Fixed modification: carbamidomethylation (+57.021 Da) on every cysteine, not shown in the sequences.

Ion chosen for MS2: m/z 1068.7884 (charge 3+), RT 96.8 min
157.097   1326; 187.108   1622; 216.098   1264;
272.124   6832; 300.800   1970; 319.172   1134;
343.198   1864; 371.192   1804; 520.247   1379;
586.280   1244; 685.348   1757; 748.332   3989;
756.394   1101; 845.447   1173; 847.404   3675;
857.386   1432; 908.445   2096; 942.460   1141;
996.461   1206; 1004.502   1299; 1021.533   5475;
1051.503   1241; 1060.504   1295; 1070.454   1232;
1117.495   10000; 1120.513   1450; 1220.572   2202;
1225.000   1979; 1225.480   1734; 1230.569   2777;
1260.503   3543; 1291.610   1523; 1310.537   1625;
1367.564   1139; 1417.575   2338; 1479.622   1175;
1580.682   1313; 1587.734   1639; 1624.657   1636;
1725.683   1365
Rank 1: GVDVSQVAWQSQGDTPCSCCIVNNSNGSR, carrying a sodium ion in place of a proton (+21.982 Da) at an undetermined site
Match probability: 0.90
Taxon: Rattus norvegicus; Observed mass: 3203.343 Da
Marked peaks: 157.10 is b2; 187.11 is int(VS); 216.10 is int(SQ); 272.12 is b3; 319.17 is y3; 343.20 is a4; 371.19 is b4; 520.25 is y5; 586.28 is b6; 685.35 is b7; 748.33 is y7; 756.39 is b8; 847.40 is y8; 942.46 is b9; 1120.51 is y10; 1225.00 is y21(2+); 1260.50 is y22(2+); 1367.56 is y12; 1417.58 is y25(2+); 1479.62 is b14; 1580.68 is b15; 1624.66 is y14; 1725.68 is y15

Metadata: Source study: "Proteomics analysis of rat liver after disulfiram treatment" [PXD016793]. Sample origin: Rattus norvegicus. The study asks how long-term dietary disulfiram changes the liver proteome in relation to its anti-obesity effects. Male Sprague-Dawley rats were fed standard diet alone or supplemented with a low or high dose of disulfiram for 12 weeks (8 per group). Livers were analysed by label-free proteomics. Digestion: trypsin. Instrument and fragmentation method: Q Exactive, HCD.